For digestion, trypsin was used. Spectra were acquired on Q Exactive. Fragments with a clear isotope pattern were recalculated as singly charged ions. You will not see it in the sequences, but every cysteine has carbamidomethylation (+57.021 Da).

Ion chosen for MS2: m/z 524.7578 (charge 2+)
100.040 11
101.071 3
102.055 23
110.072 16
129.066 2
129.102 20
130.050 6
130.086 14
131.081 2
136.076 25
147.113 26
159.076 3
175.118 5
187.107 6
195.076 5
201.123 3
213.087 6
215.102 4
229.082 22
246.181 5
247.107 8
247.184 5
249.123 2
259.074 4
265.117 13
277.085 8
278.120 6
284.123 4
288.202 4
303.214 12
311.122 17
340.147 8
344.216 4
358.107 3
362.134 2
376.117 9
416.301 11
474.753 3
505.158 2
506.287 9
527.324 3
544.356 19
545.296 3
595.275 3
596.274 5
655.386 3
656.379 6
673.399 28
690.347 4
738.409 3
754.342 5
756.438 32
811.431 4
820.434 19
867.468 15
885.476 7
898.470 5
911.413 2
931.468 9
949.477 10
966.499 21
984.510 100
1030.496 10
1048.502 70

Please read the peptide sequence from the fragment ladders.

The precursor's neutral mass is 1047.501 Da, given m/z 524.7578 and charge 2+.

The y ladder begins at 19.018 (water plus a proton) and is read from the C-terminus:
y1 147.113: +128.095 = K
y2 303.214: +156.101 = R
y3 416.301: +113.087 = L/I
y4 544.356: +128.055 = Q
y5 673.399: +129.043 = E
y6 820.434: +147.035 = M(+15.99)
y7 949.477: +129.043 = E
What is left from the last y ion to MH+: 99.03 = G with the terminal +42.01

The b ions, taken from the N-terminus, build up from a proton (1.007):
b1 100.040: +99.033 = G with the terminal +42.01
b2 229.082: +129.042 = E
b3 376.117: +147.035 = M(+15.99)
b4 505.158: +129.041 = E

Spectrum assigned to [+42.0106]-GEM[+15.9949]EQLRK (calc. 1047.502 Da). Caveat: nothing in these steps tells L from I.

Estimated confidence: high
What each peak is:
147.113  y1
303.214  y2
416.301  y3
544.356  y4
673.399  y5
820.434  y6
949.477  y7
100.040  b1
229.082  b2
376.117  b3
505.158  b4
129.102  y1-H2O
130.086  y1-NH3
527.324  y4-NH3
655.386  y5-H2O
756.438  y6-CH4SO
885.476  y7-CH4SO
931.468  y7-H2O
358.107  b3-H2O
1048.502  p
101.071  Imm-Q
102.055  Imm-E